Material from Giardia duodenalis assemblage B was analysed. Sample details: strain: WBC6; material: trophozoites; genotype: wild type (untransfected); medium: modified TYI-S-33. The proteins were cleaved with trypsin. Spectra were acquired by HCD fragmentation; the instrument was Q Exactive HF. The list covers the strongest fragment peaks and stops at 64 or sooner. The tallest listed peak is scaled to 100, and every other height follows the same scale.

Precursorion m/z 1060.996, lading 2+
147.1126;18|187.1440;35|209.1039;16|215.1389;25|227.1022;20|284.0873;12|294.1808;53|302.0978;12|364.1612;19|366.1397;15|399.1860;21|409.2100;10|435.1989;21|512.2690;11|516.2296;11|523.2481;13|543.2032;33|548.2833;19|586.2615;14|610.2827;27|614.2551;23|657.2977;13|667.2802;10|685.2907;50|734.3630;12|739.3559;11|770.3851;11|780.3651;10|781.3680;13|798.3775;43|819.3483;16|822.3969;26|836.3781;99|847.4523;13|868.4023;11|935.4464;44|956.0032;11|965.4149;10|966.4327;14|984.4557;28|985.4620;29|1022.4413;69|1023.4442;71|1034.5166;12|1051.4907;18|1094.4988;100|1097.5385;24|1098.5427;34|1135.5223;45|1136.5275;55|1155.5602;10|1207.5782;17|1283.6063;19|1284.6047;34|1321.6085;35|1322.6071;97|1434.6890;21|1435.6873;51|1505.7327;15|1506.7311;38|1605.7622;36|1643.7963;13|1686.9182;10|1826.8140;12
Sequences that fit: {"TLEGDPSVDIPEEYSNDLK": 0.90}
Modified residues: none | Chemical formula: C91H141N21O37 | Calculated monoisotopic mass: 2119.9797 Da | Intensity explained: 25% | Bonds covered: 8 of 18 | Neutral mass: 2119.977 Da
Interpreted peaks:
y1: 147.11
y6: 739.36
y7: 868.40
y9: 1094.50
y10: 1207.58
y11: 1322.61
y14: 1605.76
b2: 215.14
b5: 516.23
b8-H2O: 781.37
a2: 187.14
internal EGD-H2O: 284.09
internal EGD: 302.10
internal DPSV: 399.19
internal PSVDI: 512.27
Probably mixed in: YSPEHALWLGEPESNDFK/2 at m/z 1060.00, with y2 294.18, y3 409.21, y4 523.25, y5 610.28, b5 614.26, b6 685.29, b7 798.38, y7 836.38, y8 965.41, b8 984.46, y9 1022.44, b9 1097.54, y10 1135.52, b11 1283.61, y11 1321.61, y12 1434.69, y13 1505.73